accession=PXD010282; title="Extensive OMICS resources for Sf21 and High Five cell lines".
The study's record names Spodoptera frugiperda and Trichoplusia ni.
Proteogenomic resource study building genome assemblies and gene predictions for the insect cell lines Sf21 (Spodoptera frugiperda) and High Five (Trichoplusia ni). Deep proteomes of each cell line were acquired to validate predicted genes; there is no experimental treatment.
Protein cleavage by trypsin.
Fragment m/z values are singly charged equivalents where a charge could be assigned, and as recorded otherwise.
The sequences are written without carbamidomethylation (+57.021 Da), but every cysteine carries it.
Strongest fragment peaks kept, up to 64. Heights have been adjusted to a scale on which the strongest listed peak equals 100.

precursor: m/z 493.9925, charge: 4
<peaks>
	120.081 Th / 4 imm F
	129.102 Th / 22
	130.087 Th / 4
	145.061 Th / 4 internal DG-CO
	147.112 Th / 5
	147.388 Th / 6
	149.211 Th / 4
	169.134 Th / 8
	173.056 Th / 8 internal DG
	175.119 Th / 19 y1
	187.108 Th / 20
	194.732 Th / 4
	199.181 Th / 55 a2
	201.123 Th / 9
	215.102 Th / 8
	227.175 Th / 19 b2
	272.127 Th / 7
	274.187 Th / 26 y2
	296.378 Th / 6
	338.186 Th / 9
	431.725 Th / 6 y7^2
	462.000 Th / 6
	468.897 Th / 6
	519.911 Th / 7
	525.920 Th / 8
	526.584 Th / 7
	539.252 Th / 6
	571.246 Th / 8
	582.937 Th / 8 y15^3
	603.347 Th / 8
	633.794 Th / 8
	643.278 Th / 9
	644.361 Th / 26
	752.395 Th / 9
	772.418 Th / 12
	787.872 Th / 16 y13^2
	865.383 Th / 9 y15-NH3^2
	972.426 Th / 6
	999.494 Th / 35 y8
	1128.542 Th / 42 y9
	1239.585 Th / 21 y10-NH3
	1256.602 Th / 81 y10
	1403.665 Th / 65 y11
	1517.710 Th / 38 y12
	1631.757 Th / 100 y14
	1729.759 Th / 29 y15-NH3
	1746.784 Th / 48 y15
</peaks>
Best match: LLDGGNFQEHSSREEVR
Reliability: 99%
Elemental formula: C82H129N27O30
Error: +0.5 ppm
Bonds covered: 11 of 16
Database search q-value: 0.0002
Neutral mass: 1971.941 Da